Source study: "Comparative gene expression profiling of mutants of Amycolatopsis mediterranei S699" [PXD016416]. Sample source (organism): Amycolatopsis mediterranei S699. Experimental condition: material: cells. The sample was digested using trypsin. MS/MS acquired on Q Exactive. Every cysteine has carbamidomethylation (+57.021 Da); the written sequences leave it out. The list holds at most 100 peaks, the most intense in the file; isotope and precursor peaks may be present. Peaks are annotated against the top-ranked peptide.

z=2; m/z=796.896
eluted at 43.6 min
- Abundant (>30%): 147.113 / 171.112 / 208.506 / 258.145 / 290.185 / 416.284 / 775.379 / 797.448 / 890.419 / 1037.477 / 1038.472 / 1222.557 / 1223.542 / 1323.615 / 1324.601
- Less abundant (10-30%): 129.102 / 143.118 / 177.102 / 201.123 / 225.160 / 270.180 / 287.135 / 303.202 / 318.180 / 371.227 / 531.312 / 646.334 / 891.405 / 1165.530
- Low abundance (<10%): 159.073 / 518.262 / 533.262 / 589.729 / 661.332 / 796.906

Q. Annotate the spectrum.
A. 147.113 y1 +K | 303.202 y3 +GV | 416.284 y4 +L | 531.312 y5 +D | 646.334 y6 +D | 775.379 y7 +E | 890.419 y8 +D | 1037.477 y9 +F | 1165.530 y10 +Q | 1222.557 y11 +G | 1323.615 y12 +T | 171.112 b2 +LG | 270.180 b3 +V | 371.227 b4 +T | 129.102 y1-18 | 143.118 a2 | 201.123 internal VT | 258.145 internal GVT | 287.135 internal TGQ | 1038.472 y9 isotope

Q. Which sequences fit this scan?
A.
1. LGVTGQFDEDDLGVK	firm, 99%

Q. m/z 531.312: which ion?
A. That's y5 at m/z 531.312, in other words the last 5 residues (DLGVK), charge 1+.

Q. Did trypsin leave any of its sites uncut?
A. There are none.

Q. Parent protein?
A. ATP-binding protein (RAM_06050, A0A9R0NS94), residues 117 to 131.

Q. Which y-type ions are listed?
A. y1, y3, y4, y5, y6, y7, y8, y9, y10, y11 and y12.